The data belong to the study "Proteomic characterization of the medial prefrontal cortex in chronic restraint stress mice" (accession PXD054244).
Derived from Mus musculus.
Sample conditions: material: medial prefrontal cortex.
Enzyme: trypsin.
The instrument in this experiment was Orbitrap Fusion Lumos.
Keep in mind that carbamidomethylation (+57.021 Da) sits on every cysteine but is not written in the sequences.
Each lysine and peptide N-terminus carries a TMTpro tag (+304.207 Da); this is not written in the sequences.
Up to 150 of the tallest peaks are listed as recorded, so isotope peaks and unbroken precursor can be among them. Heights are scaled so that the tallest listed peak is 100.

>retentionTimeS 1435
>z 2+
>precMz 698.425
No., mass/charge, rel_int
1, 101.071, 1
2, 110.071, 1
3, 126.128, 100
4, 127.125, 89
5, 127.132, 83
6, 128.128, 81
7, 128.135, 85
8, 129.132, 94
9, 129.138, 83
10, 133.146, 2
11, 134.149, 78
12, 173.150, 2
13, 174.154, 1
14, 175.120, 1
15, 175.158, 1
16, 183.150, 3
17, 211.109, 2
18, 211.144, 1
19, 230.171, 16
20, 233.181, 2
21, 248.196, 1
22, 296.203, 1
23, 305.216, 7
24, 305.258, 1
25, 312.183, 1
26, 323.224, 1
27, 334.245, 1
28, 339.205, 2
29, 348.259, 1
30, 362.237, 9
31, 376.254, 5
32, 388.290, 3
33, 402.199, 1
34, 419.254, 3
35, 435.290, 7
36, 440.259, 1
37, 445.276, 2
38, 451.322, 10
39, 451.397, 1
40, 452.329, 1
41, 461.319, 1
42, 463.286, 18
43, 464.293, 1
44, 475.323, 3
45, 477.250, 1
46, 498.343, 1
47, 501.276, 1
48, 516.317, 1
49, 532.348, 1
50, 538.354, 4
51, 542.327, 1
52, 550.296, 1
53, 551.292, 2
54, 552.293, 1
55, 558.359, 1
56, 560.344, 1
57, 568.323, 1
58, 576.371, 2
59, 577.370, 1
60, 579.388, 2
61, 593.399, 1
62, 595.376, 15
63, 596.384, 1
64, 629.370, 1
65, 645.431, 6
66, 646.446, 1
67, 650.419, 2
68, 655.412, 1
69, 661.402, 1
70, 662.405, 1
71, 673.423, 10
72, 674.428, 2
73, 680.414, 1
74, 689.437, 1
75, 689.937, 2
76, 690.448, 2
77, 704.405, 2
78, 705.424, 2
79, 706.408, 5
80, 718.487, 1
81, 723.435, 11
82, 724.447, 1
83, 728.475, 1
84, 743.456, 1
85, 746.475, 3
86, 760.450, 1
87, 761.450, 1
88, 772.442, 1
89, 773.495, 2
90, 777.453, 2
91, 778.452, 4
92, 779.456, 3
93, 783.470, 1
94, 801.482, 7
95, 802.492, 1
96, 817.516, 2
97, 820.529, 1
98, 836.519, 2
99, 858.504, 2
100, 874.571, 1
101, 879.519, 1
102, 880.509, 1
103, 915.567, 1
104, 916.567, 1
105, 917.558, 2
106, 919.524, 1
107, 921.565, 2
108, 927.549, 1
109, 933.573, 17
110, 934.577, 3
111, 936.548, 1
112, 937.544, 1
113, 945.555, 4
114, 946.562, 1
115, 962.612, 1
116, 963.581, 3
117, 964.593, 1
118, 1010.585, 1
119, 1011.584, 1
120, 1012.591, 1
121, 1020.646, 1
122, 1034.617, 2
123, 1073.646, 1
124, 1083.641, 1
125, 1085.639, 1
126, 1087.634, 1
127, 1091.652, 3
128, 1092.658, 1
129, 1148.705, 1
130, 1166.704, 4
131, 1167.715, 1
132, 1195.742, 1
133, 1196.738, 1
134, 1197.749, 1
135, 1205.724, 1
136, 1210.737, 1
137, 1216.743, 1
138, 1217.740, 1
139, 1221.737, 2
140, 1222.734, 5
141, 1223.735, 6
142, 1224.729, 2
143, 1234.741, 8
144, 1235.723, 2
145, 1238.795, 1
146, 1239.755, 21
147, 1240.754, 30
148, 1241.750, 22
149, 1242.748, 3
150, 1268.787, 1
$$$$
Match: GTPIQGSK
Confidence: very likely, 90%
PTMs: only the fixed ones; Theoretical neutral mass: 1394.8379 Da; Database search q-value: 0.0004; From protein: Dystonin (Dst, Q91ZU6); Neutral mass: 1394.835 Da; Order taken from the database: none
Assignments: 101.071 Imm-Q, 126.128 tag reporter, 127.125 tag reporter, 127.132 tag reporter, 128.128 tag reporter, 128.135 tag reporter, 129.132 tag reporter, 129.138 tag reporter, 133.146 tag reporter, 134.149 tag reporter, 305.216 cleaved tag, 334.245 a1, 339.205 int(PIQ), 362.237 b1, 435.290 a2, 445.276 b2-H2O, 451.322 y1, 452.329 y1 isotope, 463.286 b2, 464.293 b2 isotope, 532.348 a3, 538.354 y2, 542.327 b3-H2O, 560.344 b3, 595.376 y3, 596.384 y3 isotope, 645.431 a4, 655.412 b4-H2O, 673.423 b4, 674.428 b4 isotope, 705.424 y4-H2O, 706.408 y4-NH3, 723.435 y4, 783.470 b5-H2O, 801.482 b5, 802.492 b5 isotope, 836.519 y5, 858.504 b6, 915.567 y6-H2O, 933.573 y6, 934.577 y6 isotope, 1034.617 y7